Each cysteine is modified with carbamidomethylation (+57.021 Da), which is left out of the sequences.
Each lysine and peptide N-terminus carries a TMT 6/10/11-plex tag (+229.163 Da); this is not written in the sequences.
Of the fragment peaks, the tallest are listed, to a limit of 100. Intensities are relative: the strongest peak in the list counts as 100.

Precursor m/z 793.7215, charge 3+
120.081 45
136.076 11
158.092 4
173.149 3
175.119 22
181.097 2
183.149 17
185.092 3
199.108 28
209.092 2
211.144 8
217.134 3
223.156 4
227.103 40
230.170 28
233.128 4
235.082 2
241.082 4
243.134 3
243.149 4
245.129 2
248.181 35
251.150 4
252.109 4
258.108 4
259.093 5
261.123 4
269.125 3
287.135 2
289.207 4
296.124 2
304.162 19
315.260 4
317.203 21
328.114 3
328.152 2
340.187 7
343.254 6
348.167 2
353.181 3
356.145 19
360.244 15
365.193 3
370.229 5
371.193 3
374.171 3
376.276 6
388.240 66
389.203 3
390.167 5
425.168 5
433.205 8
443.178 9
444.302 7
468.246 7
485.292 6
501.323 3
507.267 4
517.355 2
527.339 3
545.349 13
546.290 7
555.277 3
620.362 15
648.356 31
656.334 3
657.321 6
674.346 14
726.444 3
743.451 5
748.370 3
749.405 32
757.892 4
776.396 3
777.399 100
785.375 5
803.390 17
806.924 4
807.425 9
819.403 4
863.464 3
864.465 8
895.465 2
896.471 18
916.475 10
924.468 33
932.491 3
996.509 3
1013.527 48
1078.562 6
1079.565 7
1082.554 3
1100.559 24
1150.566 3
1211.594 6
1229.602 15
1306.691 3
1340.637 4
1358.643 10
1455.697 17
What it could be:
- SAPYEFPEESPIEQLEER - 0.99
Modified residues: only the fixed ones; Formula: C103[13C]4H160N23[15N]O37; Precursor error: -2.3 ppm; Matched intensity: 82%; Bonds covered: 17 of 17; From protein: AMP deaminase 2 (AMPD2, Q01433); Protein's organism: Homo sapiens; Precursor neutral mass: 2378.143 Da
Identified fragments: b5 777.40, b2 388.24, y8 1013.53, immonium F 120.08, internal PE 227.10, b6 924.47, a5 749.41, b4 648.36, internal PE-CO 199.11, tag ion 230.17, y9 1100.56, y1 175.12, b1 317.20, internal PEE 356.15, y2 304.16, a6 896.47, internal PI-CO 183.15, y6 803.39, y12 1455.70, a2 360.24, y10 1229.60, a4 620.36, y5 674.35, immonium Y 136.08, y11 1358.64, y7 916.48, internal PEES 443.18, internal PI 211.14, y3 433.21, internal PIE 340.19, y4 546.29, internal PIEQ 468.25, b3 485.29, y10-H2O 1211.59, y5-NH3 657.32, internal PYE 390.17, y6-H2O 785.38, internal EE 259.09, b2-H2O 370.23, y11-H2O 1340.64, internal PY-CO 233.13, internal PY 261.12, a1 289.21, y1-NH3 158.09, y8^2 507.27, internal EQ 258.11, internal EE-H2O 241.08, internal EFP 374.17, y5-H2O 656.33, internal SP 185.09, y8-NH3 996.51, y9-H2O 1082.55, b8 1150.57, internal IEQ 371.19, internal FP-CO 217.13, internal IEQ-H2O 353.18, internal IE 243.13, internal FP 245.13, internal PE-H2O 209.09, y2-NH3 287.14

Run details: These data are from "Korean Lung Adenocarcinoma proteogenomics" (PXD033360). This sample is of Homo sapiens origin. Recorded for this sample: material: lung tissue; clinical group: never-smoker lung adenocarcinoma without EGFR or ALK alteration; extract: tryptic peptides, high-pH reversed-phase fraction, global proteome; fraction: 6. Protease: trypsin. The spectra come from Q Exactive, and fragmentation was by HCD.